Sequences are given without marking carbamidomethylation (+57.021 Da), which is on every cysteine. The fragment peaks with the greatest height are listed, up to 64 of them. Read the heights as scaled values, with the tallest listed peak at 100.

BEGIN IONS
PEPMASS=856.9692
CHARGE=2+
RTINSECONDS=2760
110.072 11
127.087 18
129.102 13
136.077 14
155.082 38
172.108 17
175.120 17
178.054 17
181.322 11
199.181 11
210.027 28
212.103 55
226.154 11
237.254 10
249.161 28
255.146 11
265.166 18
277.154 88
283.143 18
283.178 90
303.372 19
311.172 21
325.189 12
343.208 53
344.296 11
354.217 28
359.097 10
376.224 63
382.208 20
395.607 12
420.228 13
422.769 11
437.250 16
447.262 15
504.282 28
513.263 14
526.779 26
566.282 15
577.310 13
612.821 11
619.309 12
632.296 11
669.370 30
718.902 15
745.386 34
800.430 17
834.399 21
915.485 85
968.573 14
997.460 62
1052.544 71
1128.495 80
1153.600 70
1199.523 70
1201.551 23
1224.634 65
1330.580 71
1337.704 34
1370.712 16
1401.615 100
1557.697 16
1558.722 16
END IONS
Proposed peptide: IYVLATHGLLSSDAPR (prob. 0.99)
Calculated mass: 1711.9257 Da
Bonds covered: 11 of 15
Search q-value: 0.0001
Precursor neutral mass: 1711.924 Da
Residues whose order the peaks leave open: G8-L9, S11-D13, A14-P15
Labelled peaks:
mz,ion
110.072,H immonium
136.077,Y immonium
175.120,y1
249.161,a2
255.146,y2-NH3
277.154,b2
343.208,y3
376.224,b3
447.262,int(YVLA)
526.779,y10++
577.310,y11++
612.821,y12++
632.296,y6
669.370,y13++
718.902,y14++
745.386,y7
800.430,y15++
915.485,y9
968.573,b9
1052.544,y10
1153.600,y11
1224.634,y12
1337.704,y13
1370.712,b13

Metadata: The proteins had been digested by trypsin. MS/MS on Q Exactive, fragmentation by HCD.